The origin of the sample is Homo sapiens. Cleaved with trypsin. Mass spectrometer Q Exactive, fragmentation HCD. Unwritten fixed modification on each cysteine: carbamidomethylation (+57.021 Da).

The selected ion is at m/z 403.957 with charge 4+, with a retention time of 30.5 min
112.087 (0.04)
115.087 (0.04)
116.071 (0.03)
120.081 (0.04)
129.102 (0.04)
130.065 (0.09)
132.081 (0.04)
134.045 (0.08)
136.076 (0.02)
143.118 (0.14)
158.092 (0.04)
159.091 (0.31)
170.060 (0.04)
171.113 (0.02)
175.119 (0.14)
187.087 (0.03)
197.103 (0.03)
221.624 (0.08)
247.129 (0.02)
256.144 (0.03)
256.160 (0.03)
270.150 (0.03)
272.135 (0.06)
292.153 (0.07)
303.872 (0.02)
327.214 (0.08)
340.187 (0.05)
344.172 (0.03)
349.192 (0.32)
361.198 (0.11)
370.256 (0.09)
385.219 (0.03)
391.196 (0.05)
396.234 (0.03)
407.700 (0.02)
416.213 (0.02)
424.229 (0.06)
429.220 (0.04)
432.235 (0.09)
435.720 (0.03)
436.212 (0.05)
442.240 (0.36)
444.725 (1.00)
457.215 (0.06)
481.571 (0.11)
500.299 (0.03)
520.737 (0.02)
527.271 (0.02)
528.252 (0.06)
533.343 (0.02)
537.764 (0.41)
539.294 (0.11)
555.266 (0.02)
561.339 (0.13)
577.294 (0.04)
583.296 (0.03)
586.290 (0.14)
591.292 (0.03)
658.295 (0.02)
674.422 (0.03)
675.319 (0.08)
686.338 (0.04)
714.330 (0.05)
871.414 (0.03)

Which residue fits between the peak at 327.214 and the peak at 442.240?
For a gap of 115.026, the match is aspartate (D), with residue mass 115.027.

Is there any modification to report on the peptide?
No, there is none to report.

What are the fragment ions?
y1 +R = 175.119 | y2 +W = 361.198 | y3 +A = 432.235 | y5 +NE = 675.319 | y6^2 +R = 416.213 | y7^2 +G = 444.725 | y8^2 +W = 537.764 | y9^2 +P = 586.290 | y9^3 = 391.196 | y11^3 +RD = 481.571 | b2 +GL = 171.113 | b3 +R = 327.214 | b4 +D = 442.240 | b4^2 = 221.624 | b5 +P = 539.294 | b5^2 = 270.150 | b10^2 = 591.292 | y1-NH3 = 158.092 | y2-NH3 = 344.172 | y4-H2O^2 = 272.135 | y5-NH3 = 658.295 | y6-NH3^2 = 407.700 | y7-NH3 = 871.414 | y7-H2O^2 = 435.720 | y7-NH3^2 = 436.212 | b4-H2O = 424.229 | a2 = 143.118 | int. LRD = 385.219 | int. GRNE = 457.215 | int. RDPW = 555.266 | immonium R-NH3 = 112.087 | immonium W = 159.091

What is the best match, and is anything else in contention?
1. GLRDPWGRNEAWR | 99%

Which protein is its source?
NADH dehydrogenase [ubiquinone] 1 beta subcomplex subunit 3 (NDUFB3, O43676), residues 40 to 52.

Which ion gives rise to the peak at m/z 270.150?
The peak at m/z 270.150 comes from b5^2, that is, the first 5 residues (GLRDP), charge 2+.